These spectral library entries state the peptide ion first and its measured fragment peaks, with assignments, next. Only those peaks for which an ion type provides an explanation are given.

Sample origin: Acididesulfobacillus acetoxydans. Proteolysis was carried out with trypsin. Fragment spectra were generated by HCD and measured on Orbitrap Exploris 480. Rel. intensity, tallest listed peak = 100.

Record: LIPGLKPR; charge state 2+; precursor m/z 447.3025
129.113 1 Imm-R
155.083 4 int. PG
175.119 5 y1
199.181 22 a2
227.177 6 b2
255.146 2 y2-NH3
268.168 2 int. IPG
272.173 7 y2
285.691 5 y5²⁺
334.218 100 y6²⁺
400.269 3 y3
513.357 4 y4
570.374 15 y5
667.429 54 y6
Estimated confidence: confident